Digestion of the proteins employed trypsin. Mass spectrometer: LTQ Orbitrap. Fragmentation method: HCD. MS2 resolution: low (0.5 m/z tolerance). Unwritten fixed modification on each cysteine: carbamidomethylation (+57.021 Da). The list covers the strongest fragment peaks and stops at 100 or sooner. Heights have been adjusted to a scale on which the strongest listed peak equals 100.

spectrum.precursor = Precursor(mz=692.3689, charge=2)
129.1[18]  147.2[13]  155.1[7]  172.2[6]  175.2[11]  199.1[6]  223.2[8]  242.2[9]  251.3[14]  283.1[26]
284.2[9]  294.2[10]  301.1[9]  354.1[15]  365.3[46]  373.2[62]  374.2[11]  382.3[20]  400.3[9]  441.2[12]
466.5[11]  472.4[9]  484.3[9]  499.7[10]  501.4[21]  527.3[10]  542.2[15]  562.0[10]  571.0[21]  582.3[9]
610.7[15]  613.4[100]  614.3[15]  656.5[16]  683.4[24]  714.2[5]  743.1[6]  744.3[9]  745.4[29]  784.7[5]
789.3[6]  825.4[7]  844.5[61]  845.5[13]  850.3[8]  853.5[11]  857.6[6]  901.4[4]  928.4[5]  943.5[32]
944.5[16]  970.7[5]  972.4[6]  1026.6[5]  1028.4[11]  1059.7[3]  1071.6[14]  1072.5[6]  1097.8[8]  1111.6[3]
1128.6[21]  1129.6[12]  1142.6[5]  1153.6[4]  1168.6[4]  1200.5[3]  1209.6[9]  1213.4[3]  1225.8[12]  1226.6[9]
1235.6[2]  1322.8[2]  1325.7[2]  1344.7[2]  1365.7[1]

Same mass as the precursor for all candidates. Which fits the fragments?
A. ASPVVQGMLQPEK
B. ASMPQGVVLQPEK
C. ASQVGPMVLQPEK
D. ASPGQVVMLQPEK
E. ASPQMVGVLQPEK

ASPGQVVMLQPEK, labeled D. In terms of matched b and y ions, the counts are 10 for A, 8 for B, 10 for C, 14 for D and 8 for E.

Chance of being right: 99%
Explained peaks: 147.2 is y1, 373.2 is y3, 501.4 is y4, 745.4 is y6, 844.5 is y7, 943.5 is y8, 472.4 is y8^2, 1071.6 is y9, 1128.6 is y10, 1225.8 is y11, 613.4 is y11^2, 441.2 is b5, 129.1 is y1-H2O, 484.3 is y4-NH3, 1111.6 is y10-NH3, 1209.6 is a12, 683.4 is parent-H2O^2, 374.2 is y3 13C, 845.5 is y7 13C, 944.5 is y8 13C, 1072.5 is y9 13C, 1129.6 is y10 13C, 1226.6 is y11 13C